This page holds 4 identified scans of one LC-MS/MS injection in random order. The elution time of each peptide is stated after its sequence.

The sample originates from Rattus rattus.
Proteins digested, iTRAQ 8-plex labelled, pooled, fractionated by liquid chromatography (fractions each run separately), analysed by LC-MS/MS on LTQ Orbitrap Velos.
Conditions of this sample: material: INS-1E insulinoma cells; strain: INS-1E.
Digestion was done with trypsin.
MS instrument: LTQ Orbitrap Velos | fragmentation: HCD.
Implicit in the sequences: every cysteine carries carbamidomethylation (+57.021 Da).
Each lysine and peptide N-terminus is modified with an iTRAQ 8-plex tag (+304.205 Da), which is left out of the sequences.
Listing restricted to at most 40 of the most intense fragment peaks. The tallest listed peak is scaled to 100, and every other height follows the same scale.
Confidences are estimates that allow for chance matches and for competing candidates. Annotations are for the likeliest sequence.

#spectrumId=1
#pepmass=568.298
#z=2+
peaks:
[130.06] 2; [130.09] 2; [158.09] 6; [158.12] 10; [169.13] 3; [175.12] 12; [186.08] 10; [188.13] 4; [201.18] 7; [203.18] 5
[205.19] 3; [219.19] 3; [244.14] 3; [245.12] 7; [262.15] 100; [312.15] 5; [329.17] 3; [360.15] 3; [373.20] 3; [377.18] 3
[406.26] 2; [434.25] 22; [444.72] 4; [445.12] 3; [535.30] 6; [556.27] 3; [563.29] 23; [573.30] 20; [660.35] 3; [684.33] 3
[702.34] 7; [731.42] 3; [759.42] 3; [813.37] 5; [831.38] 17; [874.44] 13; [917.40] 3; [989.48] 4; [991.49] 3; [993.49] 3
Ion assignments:
y1 +R: 175.12
y2 +S: 262.15
y3 +D: 377.18
y5 +PV: 573.30
y6 +E: 702.34
b1 +E: 434.25
b2 +E: 563.29
b3 +P: 660.35
b4 +V: 759.42
b5 +D: 874.44
y1-NH3: 158.09
y2-H2O: 244.14
y2-NH3: 245.12
y3-NH3: 360.15
y5-NH3: 556.27
y6-H2O: 684.33
a1: 406.26
a2: 535.30
a4: 731.42
internal PVD: 312.15
Proposed peptide: EEPVDSR, 0.99
RT: 11.6 min

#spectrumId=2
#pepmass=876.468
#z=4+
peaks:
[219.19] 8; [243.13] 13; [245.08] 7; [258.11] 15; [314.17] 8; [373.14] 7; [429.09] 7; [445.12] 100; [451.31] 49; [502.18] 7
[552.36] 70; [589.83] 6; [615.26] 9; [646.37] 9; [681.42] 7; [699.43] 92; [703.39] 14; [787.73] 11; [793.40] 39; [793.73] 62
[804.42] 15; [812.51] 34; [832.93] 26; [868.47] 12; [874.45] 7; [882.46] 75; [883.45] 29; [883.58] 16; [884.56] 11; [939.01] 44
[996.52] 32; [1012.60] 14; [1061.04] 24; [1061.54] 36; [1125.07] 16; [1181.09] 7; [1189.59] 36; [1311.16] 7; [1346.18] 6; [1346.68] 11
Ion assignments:
y1 +K: 451.31
y2 +T: 552.36
y3 +F: 699.43
y4 +L: 812.51
y6 +EA: 1012.60
b7 2+: 589.83
b8 2+ +I: 646.37
b9 2+ +N: 703.39
b11 2+ +SD: 804.42
b12 2+ +G: 832.93
b13 2+ +V: 882.46
b14 2+ +L: 939.01
b15 2+ +D: 996.52
b16 2+ +E: 1061.04
b17 2+ +Q: 1125.07
b18 2+ +E: 1189.59
b21 2+ +LEA: 1346.18
y3-H2O: 681.42
b18-NH3 2+: 1181.09
internal EL: 243.13
internal DE: 245.08
internal EQ: 258.11
internal LEA: 314.17
internal DEQ: 373.14
internal DEQE: 502.18
b16 2+ 13C: 1061.54
b21 2+ 13C: 1346.68
Proposed peptide: TFFILHDINSDGVLDEQELEALFTK, 0.99
RT: 67.7 min

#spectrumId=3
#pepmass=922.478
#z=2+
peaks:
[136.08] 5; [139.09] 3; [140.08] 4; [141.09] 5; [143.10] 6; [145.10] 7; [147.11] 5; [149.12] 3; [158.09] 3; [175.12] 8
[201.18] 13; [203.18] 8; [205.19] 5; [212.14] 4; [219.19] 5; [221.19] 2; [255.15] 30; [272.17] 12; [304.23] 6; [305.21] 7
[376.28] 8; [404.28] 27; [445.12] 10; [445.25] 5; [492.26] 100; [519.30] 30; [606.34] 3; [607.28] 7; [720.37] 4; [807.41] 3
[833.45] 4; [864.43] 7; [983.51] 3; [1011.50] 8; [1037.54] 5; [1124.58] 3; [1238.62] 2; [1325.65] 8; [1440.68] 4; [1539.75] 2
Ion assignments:
y1 +R: 175.12
y2 +P: 272.17
y4 +GY: 492.26
y5 +D: 607.28
y6 +I: 720.37
y7 +L: 833.45
y9 +GF: 1037.54
y11 +SN: 1238.62
y12 +S: 1325.65
y13 +D: 1440.68
b1 +V: 404.28
b2 +D: 519.30
b3 +S: 606.34
b5 +SN: 807.41
b6 +G: 864.43
b7 +F: 1011.50
b8 +L: 1124.58
y1-NH3: 158.09
y2-NH3: 255.15
a1: 376.28
a7: 983.51
Imm-Y: 136.08
whole tag: 305.21
Proposed peptide: VDSSNGFLIDGYPR, 0.99
RT: 50.0 min

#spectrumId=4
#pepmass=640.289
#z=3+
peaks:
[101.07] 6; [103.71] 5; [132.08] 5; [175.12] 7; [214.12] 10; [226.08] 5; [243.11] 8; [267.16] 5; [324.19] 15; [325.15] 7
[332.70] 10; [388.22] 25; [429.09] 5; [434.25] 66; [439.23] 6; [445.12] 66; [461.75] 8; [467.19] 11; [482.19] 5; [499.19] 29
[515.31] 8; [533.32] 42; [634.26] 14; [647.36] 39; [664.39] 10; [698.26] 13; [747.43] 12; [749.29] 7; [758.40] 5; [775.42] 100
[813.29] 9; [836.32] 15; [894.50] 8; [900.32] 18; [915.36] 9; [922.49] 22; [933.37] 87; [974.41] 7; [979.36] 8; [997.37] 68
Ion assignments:
y1 +R: 175.12
y3 +CM(+15.99): 482.19
y5 +SE: 698.26
y6 +D: 813.29
y7 +S: 900.32
y8 +P: 997.37
y8 2+: 499.19
b1 +E: 434.25
b2 +V: 533.32
b3 +N: 647.36
b4 +Q: 775.42
b5 +F: 922.49
y5-CH4SO: 634.26
y6-CH4SO: 749.29
y7-CH4SO: 836.32
y8-CH4SO: 933.37
y8-H2O: 979.36
y8-CH4SO 2+: 467.19
b2-H2O: 515.31
b4-NH3: 758.40
a4: 747.43
a5: 894.50
internal VN: 214.12
internal NQ: 243.11
Imm-Q: 101.07
Proposed peptide: EVNQFPSDSECM(+15.99)R, 0.99
RT: 30.5 min